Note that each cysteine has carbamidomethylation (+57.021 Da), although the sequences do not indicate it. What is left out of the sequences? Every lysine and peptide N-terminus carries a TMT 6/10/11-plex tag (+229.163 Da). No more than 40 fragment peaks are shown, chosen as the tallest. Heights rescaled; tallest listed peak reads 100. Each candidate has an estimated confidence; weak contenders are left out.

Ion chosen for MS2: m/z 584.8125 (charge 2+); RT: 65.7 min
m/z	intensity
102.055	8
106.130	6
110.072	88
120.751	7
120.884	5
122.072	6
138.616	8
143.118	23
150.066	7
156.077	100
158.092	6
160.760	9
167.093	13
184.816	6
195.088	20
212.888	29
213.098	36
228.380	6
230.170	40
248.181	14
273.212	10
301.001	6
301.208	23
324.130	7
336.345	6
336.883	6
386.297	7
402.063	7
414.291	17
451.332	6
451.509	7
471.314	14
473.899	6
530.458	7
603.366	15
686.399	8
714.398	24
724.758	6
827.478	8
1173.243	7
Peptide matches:
1. ALGDQLEGH [99%]
Modified residues: only the fixed ones | Chemical formula: C47[13C]4H82N13[15N]O17 | Protein match: OTU domain-containing protein 3 (OTUD3, Q5T2D3) | Protein's organism: Homo sapiens | Peptide ends: one end was not made by the enzyme | Residues the ladder does not order: D4-Q5
Ion assignments: 102.055 is imm E, 110.072 is imm H, 156.077 is y1, 195.088 is y2-H2O, 213.098 is y2, 230.170 is whole tag, 273.212 is a1, 301.208 is b1, 324.130 is y3-H2O, 386.297 is a2, 414.291 is b2, 471.314 is b3, 686.399 is a5, 714.398 is b5, 827.478 is b6

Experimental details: Species sampled: Homo sapiens. The sample: strain: HEK293; material: cell lysate; treatment: anti-myc co-immunoprecipitation (PMP22 bait); extract: anti-myc immunoprecipitate; method: TMT 6-plex, MudPIT LC-MS/MS. The proteins had been digested by trypsin. Fragmentation mode: HCD.